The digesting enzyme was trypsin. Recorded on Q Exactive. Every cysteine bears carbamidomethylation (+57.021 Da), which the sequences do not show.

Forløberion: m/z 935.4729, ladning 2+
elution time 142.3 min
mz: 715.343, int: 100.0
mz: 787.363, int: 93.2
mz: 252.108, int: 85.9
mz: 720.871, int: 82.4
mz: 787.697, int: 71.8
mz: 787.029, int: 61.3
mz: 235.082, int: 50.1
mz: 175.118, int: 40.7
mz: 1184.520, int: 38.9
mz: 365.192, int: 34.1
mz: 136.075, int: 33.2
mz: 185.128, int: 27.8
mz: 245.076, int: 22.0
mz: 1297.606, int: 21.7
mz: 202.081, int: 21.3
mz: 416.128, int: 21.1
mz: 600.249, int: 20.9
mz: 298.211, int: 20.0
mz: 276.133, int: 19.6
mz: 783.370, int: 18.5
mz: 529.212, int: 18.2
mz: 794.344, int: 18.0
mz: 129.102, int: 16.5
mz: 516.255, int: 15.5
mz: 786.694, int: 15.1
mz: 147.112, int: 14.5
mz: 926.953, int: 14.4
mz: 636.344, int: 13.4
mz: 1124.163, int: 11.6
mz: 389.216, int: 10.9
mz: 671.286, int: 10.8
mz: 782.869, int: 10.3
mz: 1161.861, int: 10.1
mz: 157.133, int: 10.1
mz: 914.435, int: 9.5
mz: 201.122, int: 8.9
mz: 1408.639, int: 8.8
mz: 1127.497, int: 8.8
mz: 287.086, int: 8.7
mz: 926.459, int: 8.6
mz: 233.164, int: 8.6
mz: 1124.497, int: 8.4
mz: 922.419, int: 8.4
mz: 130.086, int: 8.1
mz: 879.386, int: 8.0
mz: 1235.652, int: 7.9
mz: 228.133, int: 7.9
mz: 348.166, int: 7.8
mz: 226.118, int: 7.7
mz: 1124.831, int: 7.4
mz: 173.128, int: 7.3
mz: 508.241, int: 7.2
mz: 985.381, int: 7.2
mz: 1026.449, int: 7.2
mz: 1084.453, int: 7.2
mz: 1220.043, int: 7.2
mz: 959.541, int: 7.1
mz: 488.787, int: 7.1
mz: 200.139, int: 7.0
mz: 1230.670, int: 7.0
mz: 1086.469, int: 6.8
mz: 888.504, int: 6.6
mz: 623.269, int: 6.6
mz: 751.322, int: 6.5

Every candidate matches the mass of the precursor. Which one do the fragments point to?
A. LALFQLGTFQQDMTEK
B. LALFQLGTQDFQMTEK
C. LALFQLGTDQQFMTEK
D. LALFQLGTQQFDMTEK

LALFQLGTFQQDMTEK (A). Matched ions (b and y): 11 for A, 9 for B, 9 for C and 9 for D.

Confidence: very high
Explained peaks:
- 129.102: y1-H2O
- 130.086: y1-NH3
- 147.112: y1
- 157.133: a2
- 185.128: b2
- 298.211: b3
- 508.241: y4
- 623.269: y5
- 751.322: y6
- 879.386: y7
- 926.459: prec-H2O²⁺
- 926.953: prec-NH3²⁺
- 1026.449: y8
- 1127.497: y9
- 1184.520: y10
- 1297.606: y11
- 1408.639: y12-NH3